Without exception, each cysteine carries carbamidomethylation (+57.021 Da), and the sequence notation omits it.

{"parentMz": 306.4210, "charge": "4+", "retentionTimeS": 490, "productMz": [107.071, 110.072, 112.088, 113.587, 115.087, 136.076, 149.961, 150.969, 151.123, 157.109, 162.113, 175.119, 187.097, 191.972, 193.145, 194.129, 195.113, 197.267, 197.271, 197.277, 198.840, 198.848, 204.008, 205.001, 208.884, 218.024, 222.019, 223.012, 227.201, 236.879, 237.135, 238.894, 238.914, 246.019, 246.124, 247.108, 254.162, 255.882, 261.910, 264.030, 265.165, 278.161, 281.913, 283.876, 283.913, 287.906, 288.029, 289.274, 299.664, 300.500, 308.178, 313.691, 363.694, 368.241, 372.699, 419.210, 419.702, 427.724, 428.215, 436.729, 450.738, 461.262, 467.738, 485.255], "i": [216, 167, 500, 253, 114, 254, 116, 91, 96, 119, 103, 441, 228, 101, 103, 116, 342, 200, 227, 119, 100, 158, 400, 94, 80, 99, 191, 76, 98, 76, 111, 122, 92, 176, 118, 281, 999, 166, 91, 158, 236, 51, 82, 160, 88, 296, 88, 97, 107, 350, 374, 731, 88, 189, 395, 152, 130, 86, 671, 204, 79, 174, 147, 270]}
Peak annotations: 175.119 y1 +R, 308.178 y4++ +HFR, 372.699 y5++ +E, 436.729 y6++ +Q, 485.255 y7++ +P, 254.162 b2 +RP, 157.109 y1-H2O, 299.664 y4-NH3++, 363.694 y5-H2O++, 427.724 y6-H2O++, 428.215 y6-NH3++, 237.135 b2-NH3, 461.262 b4-H2O, 110.072 Imm-H, 112.088 Imm-R-NH3
Ranking:
- RPPQEHFRR	firm, 99%
PTMs: none | Chemical formula: C53H83N21O13 | Calculated monoisotopic mass: 1221.6479 Da | Precursor error: +5.7 ppm | Explained intensity: 37% | Source protein: RNA-binding protein 12B (RBM12B, Q8IXT5) | Taxon: Homo sapiens | Precursor neutral mass: 1221.655 Da | Order not shown by the fragments: R1-P2, H6-R8

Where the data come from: Source species: Homo sapiens. The enzyme used for digestion was trypsin. The spectra were recorded with HCD fragmentation.